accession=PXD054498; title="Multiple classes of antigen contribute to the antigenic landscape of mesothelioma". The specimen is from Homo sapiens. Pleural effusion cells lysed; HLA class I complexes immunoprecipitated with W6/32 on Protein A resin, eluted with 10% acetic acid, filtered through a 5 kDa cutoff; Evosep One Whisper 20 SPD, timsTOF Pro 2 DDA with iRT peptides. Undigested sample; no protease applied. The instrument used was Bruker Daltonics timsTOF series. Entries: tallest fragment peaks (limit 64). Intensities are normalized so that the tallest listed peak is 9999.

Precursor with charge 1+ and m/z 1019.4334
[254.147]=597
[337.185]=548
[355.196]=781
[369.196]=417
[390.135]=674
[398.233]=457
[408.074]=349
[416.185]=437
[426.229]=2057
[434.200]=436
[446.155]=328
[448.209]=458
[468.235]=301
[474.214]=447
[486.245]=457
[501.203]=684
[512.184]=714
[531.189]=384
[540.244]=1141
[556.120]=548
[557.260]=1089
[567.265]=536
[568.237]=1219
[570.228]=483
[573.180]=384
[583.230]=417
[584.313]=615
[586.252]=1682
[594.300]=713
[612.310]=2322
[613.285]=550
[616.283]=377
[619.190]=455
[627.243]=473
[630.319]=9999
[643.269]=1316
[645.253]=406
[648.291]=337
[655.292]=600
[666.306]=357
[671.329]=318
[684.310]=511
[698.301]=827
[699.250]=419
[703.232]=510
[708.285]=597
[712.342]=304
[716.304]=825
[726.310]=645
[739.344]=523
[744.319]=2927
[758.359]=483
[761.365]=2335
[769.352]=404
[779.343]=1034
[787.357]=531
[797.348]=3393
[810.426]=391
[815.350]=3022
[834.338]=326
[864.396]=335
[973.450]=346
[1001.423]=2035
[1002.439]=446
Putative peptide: EEMPVGTAW
How sure: 90%
Mods: none; Backbone bonds with an ion: 6 of 8; From protein: Tectonin beta-propeller repeat-containing protein 2 (TECPR2, O15040); Residues: 1298-1306; Protein's organism: Homo sapiens; Precursor neutral mass: 1018.426 Da
Fragment ions:
- 630.319: y6
- 797.348: b8-H2O
- 815.350: b8
- 744.319: b7
- 761.365: y7
- 612.310: y6-H2O
- 426.229: int. PVGTA
- 1001.423: precursor-H2O
- 586.252: b5
- 643.269: b6
- 568.237: b5-H2O
- 355.196: int. PVGT
- 390.135: b3
- 726.310: b7-H2O
- 254.147: int. PVG
- 787.357: a8
- 1002.439: precursor-H2O iso1
- 416.185: y4-H2O
- 434.200: y4